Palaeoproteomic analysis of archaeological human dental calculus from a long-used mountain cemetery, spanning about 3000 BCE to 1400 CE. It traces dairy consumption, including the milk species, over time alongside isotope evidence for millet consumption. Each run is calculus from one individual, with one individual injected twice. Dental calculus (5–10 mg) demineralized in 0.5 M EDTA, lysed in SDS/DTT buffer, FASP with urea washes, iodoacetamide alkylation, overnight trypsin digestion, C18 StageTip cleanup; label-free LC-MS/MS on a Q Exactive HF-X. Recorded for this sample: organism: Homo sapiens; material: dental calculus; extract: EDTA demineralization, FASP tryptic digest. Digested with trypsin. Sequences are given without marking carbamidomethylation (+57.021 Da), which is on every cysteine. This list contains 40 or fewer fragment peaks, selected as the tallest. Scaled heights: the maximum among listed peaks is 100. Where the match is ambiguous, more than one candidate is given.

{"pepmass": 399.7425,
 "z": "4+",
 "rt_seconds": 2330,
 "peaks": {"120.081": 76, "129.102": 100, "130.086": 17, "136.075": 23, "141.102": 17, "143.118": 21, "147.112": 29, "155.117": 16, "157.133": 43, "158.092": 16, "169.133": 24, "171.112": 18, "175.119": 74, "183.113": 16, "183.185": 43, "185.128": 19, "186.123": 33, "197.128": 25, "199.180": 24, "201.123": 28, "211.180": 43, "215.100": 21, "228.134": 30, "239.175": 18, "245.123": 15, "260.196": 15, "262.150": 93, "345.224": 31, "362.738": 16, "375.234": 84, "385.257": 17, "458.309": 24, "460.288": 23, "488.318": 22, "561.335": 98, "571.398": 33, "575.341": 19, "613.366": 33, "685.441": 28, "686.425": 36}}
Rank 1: GKLDIKPVAADLLSR
Confidence: fairly high
Calculated mass: 1594.9406 Da
Error: +0.2 ppm
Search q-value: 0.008
Explained peaks:
175.119  y_1
262.150  y_2
375.234  y_3
488.318  y_4
186.123  b_2
158.092  y_1-NH3
245.123  y_2-NH3
141.102  b_3-H2O^2